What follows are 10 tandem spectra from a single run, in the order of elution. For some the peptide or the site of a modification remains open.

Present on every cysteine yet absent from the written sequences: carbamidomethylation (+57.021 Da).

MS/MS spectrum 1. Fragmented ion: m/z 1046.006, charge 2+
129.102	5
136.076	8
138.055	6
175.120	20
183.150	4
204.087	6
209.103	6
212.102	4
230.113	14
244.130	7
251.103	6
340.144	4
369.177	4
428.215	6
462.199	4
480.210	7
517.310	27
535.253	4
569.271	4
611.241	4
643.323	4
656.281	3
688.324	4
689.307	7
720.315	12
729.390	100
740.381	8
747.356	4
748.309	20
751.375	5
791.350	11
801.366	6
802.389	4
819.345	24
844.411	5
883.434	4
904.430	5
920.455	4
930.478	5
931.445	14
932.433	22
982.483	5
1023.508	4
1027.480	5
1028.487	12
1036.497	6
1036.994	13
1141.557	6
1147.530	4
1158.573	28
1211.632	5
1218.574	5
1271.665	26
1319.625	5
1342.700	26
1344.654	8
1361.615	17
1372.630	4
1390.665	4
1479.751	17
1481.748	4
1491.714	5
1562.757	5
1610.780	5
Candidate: YSTQMHAINLSDPDTLQR selected as M+1 (99%)
Chemical formula: C88H140N26O31S
Share of listed intensity explained: 74%
Cleavages seen: 11 of 17
Fragment annotation:
  136.076 immonium Y
  175.120 y1
  209.103 int(HA)
  212.102 int(TQ-H2O)
  230.113 int(TQ)
  251.103 b2
  340.144 int(MHA)
  462.199 b4-H2O
  480.210 b4
  517.310 y4
  611.241 b5
  720.315 a6
  729.390 y6
  740.381 y13^2
  748.309 b6
  791.350 a7
  819.345 b7
  844.411 y7
  904.430 a8
  920.455 y16^2
  931.445 y8
  932.433 b8
  1036.497 p-H2O^2
  1036.994 p-NH3^2
  1141.557 b10-H2O
  1158.573 y10
  1271.665 y11
  1342.700 y12
  1361.615 b12
  1479.751 y13
  1610.780 y14

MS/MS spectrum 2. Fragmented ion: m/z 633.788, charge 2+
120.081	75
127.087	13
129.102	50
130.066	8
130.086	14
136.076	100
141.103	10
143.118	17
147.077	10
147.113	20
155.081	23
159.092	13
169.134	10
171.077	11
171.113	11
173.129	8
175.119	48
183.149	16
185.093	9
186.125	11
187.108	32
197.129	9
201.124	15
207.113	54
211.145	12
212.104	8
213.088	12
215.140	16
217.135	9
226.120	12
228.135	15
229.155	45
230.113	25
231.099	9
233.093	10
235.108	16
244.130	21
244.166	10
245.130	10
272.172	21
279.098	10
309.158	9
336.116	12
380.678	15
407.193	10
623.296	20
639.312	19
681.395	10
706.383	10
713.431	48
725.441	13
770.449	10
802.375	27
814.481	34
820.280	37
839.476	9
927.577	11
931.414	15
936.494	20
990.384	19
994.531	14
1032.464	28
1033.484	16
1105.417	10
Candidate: SFTEYFESTR (99%)
Chemical formula: C57H79N13O20
Share of listed intensity explained: 30%
Cleavages seen: 5 of 9
Fragment annotation:
  120.081 immonium F
  136.076 immonium Y
  175.119 y1
  207.113 a2
  235.108 b2
  639.312 y5
  802.375 y6
  931.414 y7
  1032.464 y8

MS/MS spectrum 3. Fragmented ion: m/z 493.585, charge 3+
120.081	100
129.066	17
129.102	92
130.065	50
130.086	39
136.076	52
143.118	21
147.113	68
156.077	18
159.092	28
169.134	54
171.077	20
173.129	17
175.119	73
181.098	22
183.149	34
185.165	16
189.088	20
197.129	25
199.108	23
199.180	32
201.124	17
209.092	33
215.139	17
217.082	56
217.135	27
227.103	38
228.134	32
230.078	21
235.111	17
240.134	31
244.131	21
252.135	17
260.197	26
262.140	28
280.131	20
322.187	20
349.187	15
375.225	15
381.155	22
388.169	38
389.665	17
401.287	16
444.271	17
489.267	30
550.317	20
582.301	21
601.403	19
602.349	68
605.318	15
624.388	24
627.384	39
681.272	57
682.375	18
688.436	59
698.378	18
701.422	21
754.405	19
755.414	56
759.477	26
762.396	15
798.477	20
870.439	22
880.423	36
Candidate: N[+0.9840]HQWNPVINLDK (80%) or NHQ[+0.9840]WNPVINLDK (15%)
Fragment annotation (first sequence):
  129.102 y1-H2O
  130.086 y1-NH3
  147.113 y1
  159.092 immonium W
  244.131 y2-H2O
  262.140 y2
  375.225 y3
  381.155 b3
  389.665 b6^2
  489.267 y4
  602.349 y5
  605.318 y10-NH3^2
  681.272 b5
  701.422 y6
  798.477 y7

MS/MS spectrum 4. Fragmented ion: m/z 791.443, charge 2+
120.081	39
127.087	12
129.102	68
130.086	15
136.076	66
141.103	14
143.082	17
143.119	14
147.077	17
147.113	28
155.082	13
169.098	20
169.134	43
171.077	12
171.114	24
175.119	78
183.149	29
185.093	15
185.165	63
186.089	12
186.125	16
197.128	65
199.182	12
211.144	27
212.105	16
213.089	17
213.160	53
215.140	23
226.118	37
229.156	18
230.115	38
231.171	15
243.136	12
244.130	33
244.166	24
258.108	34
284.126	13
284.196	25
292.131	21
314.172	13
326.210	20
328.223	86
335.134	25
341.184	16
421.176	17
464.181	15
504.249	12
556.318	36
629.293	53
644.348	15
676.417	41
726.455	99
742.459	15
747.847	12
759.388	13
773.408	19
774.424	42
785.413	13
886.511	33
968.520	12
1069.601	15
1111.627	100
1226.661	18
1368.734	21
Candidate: LVAADPQGSGLANLVR selected as M+1 (45%) or IVAADPQGSGLANLVR selected as M+1 (45%)
Fragment annotation (first sequence):
  175.119 y1
  185.165 a2
  213.160 b2
  258.108 int(AAD)
  284.126 int(ADP)
  284.196 b3
  556.318 y11^2
  742.459 y7
  886.511 y9
  1111.627 y11
  1226.661 y12
  1368.734 y14

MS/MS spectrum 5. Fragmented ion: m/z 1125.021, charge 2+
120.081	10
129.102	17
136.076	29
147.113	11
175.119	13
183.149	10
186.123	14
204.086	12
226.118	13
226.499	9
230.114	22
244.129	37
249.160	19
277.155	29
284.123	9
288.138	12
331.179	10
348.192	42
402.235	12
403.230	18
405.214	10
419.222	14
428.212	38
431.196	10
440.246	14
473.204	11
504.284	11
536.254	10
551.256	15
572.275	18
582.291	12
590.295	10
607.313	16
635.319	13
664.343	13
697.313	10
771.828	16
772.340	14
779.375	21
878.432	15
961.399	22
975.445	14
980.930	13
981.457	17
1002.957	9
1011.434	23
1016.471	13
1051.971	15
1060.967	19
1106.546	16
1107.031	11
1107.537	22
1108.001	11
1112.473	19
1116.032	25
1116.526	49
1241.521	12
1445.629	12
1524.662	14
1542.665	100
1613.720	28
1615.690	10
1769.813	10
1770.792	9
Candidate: YLAMGVAPGFETGQEDYSGAGK selected as M+1 (99%)
Chemical formula: C99H146N24O34S
Share of listed intensity explained: 43%
Cleavages seen: 14 of 21
Fragment annotation:
  120.081 immonium F
  129.102 y1-H2O
  136.076 immonium Y
  147.113 y1
  186.123 y2-H2O
  226.118 int(APG)
  249.160 a2
  277.155 b2
  288.138 int(MGV)
  348.192 b3
  419.222 y5
  536.254 b5
  582.291 y6
  635.319 b6
  697.313 y7
  771.828 y15^2
  1011.434 y10
  1112.473 y11
  1241.521 y12
  1445.629 y14
  1524.662 y15-H2O
  1542.665 y15
  1613.720 y16
  1769.813 y18

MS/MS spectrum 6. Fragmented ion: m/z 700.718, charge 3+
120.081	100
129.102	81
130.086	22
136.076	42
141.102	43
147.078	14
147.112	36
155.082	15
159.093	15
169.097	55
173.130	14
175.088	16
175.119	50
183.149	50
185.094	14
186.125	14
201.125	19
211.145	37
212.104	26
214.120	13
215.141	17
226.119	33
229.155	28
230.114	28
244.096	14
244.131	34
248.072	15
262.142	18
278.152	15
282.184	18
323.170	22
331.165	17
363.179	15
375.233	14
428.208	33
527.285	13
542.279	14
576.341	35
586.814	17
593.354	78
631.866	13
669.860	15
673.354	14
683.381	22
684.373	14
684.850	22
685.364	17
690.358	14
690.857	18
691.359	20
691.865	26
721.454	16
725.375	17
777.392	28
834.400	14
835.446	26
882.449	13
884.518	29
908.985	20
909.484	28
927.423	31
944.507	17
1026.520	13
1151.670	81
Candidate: LPAFGGEFQPGLYKPIAHR selected as M+2 (90%)
Chemical formula: C100H148N26O24
Share of listed intensity explained: 40%
Cleavages seen: 8 of 18
Fragment annotation:
  120.081 immonium F
  136.076 immonium Y
  175.119 y1
  183.149 a2
  211.145 b2
  244.096 int(GGE)
  282.184 b3
  576.341 y10^2
  593.354 y5
  631.866 y11-NH3^2
  721.454 y6
  835.446 y15^2
  884.518 y7
  908.985 y16^2
  909.484 y16^2 iso1
  944.507 y17^2
  1026.520 b10-H2O
  1151.670 y10

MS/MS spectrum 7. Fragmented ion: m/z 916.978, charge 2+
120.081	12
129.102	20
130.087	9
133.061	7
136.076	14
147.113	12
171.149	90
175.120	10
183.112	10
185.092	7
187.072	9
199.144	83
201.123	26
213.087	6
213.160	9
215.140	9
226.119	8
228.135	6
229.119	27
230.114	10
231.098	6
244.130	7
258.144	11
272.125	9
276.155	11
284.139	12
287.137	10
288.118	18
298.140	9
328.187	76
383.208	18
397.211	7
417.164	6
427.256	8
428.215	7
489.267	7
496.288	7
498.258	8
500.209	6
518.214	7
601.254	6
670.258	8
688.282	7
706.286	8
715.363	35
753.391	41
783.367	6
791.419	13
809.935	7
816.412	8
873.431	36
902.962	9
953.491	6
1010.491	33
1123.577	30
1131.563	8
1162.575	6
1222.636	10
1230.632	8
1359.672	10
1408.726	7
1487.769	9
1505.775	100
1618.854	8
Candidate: PWVLHGTPENVEKAQK (80%)
Fragment annotation:
  129.102 y1-H2O
  130.087 y1-NH3
  147.113 y1
  258.144 y2-NH3
  284.139 b2
  383.208 b3
  496.288 b4
  791.419 b7
  1131.563 b10
  1230.632 b11
  1359.672 b12
  1487.769 b13

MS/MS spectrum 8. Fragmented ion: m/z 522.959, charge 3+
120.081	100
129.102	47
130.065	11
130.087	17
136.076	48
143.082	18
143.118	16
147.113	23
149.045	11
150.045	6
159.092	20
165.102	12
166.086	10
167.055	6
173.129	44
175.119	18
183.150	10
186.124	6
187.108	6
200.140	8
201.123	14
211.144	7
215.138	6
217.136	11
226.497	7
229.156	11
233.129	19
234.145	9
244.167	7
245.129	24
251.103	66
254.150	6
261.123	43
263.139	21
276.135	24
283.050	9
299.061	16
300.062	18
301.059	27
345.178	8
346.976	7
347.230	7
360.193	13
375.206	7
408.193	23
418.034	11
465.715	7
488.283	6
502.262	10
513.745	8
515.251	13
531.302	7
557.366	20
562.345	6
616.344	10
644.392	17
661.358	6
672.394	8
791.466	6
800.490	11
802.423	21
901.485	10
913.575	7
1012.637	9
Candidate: DYFQVIKDPLSIK selected as M+1 (98%)
Chemical formula: C74H116N16O21
Share of listed intensity explained: 38%
Cleavages seen: 8 of 12
Fragment annotation:
  120.081 immonium F
  129.102 y1-H2O
  130.087 y1-NH3
  136.076 immonium Y
  147.113 y1
  251.103 a2
  347.230 y3
  375.206 int(FQV)
  557.366 y5
  562.345 y10-NH3^2
  644.392 y11^2
  672.394 y6
  800.490 y7
  913.575 y8
  1012.637 y9

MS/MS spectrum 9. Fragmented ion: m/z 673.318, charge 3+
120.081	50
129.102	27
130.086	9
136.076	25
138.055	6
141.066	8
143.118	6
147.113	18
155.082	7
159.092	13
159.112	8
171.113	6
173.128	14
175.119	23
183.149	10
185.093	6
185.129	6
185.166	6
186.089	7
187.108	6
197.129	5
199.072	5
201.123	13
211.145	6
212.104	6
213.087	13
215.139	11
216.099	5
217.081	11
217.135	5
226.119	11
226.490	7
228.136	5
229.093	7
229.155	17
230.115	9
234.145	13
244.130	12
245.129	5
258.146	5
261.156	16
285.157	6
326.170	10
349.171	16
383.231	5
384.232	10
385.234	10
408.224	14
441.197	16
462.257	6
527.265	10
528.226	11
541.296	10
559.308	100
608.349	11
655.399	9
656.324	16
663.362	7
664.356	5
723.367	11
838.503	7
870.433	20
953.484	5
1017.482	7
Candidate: ANNNLSVTDAM[+15.9949]FDSLFNK selected as M+1 (99%)
Chemical formula: C86H133N23O31S
Share of listed intensity explained: 28%
Cleavages seen: 9 of 17
Fragment annotation:
  120.081 immonium F
  129.102 y1-H2O
  130.086 y1-NH3
  147.113 y1
  186.089 b2
  244.130 y2-NH3
  261.156 y2
  408.224 y3
  527.265 b5
  608.349 y5
  723.367 y6
  870.433 y7
  1017.482 y8

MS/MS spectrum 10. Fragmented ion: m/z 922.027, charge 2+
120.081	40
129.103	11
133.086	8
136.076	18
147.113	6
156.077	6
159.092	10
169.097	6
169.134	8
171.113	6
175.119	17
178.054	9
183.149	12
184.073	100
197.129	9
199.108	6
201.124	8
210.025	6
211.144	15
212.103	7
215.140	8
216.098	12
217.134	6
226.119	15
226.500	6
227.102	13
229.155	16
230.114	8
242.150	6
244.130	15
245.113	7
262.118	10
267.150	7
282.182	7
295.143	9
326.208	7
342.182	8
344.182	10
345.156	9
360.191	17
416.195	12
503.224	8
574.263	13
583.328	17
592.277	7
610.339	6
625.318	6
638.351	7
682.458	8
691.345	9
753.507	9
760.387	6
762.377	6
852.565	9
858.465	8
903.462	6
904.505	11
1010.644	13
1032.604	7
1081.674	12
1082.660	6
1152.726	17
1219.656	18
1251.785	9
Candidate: [+43.0058]-FATASAVAASAVAPLLLAR (80%)
Fragment annotation:
  120.081 immonium F
  175.119 y1
  212.103 int(ASA-H2O)
  226.119 int(ATA-H2O)
  230.114 int(ASA)
  242.150 int(AVA)
  244.130 int(ATA)
  262.118 b2
  282.182 int(APL)
  345.156 b3-H2O
  416.195 b4-H2O
  503.224 b5-H2O
  574.263 b6-H2O
  592.277 b6
  682.458 y6
  691.345 b7
  753.507 y7
  762.377 b8
  852.565 y8
  1010.644 y10
  1081.674 y11
  1152.726 y12
  1251.785 y13

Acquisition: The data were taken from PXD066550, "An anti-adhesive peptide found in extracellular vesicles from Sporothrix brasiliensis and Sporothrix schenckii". Source species: Sporothrix sp. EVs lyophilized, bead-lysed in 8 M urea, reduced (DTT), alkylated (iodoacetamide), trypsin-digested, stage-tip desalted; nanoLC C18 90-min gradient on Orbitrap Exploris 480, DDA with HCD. Digestion protease: trypsin. The fragmentation method was HCD, and the measurements were made on Orbitrap Exploris 480.